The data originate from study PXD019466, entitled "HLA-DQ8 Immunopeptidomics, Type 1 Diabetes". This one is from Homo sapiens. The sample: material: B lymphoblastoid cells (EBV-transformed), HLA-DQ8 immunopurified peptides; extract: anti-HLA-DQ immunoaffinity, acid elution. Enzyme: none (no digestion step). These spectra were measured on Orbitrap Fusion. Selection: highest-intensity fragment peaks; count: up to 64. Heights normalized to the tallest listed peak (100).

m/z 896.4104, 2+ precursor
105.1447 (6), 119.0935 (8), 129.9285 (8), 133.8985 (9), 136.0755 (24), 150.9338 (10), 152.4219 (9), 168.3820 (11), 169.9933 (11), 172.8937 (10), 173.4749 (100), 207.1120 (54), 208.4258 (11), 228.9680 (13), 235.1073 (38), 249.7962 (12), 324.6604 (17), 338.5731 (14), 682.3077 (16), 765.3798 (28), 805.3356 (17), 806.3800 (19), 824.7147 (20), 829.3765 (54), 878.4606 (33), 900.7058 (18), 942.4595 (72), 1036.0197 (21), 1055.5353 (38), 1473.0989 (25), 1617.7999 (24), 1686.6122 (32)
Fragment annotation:
682.3077: y6
829.3765: y7 +F
942.4595: y8 +L
1055.5353: y9 +L
235.1073: b2 +AY
765.3798: y7-CH4SO
878.4606: y8-CH4SO
207.1120: a2
136.0755: imm Y
Hits:
1. AYADDNSLLFM(+15.99)ETSAK [highly likely]
Intensity explained: 46%; Cleavages seen: 5 of 15; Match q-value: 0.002; Precursor neutral mass: 1790.806 Da; Order taken from the database: A1-Y2, A3-S7, M11-K16